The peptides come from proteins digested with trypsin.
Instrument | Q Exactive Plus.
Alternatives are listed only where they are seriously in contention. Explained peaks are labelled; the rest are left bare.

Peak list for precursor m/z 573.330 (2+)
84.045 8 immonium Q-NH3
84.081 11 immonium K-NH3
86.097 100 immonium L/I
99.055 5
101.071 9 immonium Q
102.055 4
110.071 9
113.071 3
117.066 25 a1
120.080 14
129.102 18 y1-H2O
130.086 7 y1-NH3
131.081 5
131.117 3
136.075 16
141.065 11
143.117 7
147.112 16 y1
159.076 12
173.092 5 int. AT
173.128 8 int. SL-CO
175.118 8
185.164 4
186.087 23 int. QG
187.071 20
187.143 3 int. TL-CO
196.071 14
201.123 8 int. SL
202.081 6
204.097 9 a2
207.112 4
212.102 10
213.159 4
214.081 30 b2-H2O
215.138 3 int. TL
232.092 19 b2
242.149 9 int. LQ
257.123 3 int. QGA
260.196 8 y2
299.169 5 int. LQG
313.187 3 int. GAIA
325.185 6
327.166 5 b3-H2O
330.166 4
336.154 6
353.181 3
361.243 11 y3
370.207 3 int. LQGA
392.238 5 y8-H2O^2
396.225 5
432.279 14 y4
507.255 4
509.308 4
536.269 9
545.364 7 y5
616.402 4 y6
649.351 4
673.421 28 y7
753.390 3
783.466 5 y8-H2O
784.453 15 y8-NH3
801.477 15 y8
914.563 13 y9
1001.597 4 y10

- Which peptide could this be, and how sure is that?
  [Carbamidomethyl]-SSLQGAIATLK (0.85)

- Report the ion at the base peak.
  Ion immonium L/I is the peak at m/z 86.097: the immonium ion of leucine or isoleucine.

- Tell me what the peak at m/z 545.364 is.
  Peak m/z 545.364 -> y5: the last 5 residues (IATLK), charge 1+.

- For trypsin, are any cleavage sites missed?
  None were missed.

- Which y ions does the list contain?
  y1, y2, y3, y4, y5, y6, y7, y8, y9 and y10.